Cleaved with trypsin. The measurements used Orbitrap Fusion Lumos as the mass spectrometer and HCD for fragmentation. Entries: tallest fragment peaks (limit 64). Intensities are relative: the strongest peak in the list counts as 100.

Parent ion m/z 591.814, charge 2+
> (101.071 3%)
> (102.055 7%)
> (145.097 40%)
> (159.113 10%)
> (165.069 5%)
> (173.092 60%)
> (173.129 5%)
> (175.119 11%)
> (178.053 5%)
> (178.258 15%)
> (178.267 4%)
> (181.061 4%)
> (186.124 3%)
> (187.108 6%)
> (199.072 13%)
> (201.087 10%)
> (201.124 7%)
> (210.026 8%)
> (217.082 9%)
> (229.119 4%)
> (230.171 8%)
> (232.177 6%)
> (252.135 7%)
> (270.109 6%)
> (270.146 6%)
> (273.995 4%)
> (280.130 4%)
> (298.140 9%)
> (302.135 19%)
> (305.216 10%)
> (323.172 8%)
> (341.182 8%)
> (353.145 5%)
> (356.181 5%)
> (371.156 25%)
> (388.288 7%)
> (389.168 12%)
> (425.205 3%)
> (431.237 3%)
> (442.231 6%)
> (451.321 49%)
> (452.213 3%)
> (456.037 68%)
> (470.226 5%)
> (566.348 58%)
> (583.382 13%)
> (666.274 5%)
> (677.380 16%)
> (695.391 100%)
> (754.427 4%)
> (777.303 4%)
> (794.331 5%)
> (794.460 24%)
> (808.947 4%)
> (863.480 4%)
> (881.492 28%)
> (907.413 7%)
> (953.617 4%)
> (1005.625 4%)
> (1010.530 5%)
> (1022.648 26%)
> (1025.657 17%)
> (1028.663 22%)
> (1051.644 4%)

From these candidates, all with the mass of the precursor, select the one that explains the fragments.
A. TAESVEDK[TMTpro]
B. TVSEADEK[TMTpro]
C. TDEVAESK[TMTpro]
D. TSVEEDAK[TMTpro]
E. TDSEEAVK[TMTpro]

A
The number of matched b and y ions is 9 for A, 3 for B, 2 for C, 1 for D and 2 for E.

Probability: 99%
Peak assignments: [(451.32, "y1"), (566.35, "y2"), (695.39, "y3"), (794.46, "y4"), (881.49, "y5"), (1010.53, "y6"), (173.09, "b2"), (302.14, "b3"), (389.17, "b4"), (677.38, "y3-18"), (863.48, "y5-18"), (371.16, "b4-18"), (470.23, "b5-18"), (145.10, "a2"), (159.11, "internal SV-28"), (187.11, "internal SV"), (199.07, "internal ES-18"), (201.09, "internal AE"), (201.12, "internal VE-28"), (217.08, "internal ES"), (229.12, "internal VE"), (102.06, "immonium E"), (305.22, "intact tag")]